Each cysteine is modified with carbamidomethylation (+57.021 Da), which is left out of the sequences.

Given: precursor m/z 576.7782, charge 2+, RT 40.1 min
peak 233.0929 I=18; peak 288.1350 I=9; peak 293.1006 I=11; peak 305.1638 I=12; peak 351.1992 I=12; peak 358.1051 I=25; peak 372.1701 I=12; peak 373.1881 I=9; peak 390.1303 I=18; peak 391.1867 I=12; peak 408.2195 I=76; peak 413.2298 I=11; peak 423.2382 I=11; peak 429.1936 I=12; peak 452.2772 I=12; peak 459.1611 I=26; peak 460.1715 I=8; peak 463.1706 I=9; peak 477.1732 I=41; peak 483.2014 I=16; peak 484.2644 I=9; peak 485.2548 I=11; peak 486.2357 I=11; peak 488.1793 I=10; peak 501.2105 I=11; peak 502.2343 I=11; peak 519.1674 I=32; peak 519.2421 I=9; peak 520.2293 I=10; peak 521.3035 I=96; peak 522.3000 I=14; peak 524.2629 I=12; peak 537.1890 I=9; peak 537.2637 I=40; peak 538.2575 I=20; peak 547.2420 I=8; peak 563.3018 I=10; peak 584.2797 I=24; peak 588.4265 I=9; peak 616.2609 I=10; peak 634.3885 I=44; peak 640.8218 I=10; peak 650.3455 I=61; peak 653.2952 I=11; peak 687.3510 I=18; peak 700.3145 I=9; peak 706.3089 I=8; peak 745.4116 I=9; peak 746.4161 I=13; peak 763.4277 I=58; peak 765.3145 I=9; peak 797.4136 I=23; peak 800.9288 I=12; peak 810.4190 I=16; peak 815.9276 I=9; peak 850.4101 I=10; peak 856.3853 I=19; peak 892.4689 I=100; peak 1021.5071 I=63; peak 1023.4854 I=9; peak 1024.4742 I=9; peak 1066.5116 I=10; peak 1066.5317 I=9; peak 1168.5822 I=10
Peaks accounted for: y3 at 351.1992 | y4 at 408.2195 | y5 at 521.3035 | y6 at 634.3885 | y7 at 763.4277 | y8 at 892.4689 | y9 at 1021.5071 | b3 at 390.1303 | b4 at 519.1674 | y7-H2O at 745.4116 | a2 at 233.0929 | int. EEI at 372.1701 | int. EEIL at 485.2548 | int. EEEI at 501.2105
Best candidate: MEEEILGFGK
P(correct): 99%
PTMs: none
Elemental formula: C51H81N11O17S
Monoisotopic mass: 1151.5533 Da
Cleavages seen: 7 of 9
Order not shown by the fragments: F8-K10

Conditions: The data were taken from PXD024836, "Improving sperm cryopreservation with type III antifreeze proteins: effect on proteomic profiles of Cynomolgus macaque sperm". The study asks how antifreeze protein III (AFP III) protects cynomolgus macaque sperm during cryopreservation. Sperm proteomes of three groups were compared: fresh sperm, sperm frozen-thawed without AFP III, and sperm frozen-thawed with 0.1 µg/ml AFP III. Experimental condition: organism: Macaca fascicularis; material: sperm. enzyme=trypsin. Source instrument: timsTOF Pro.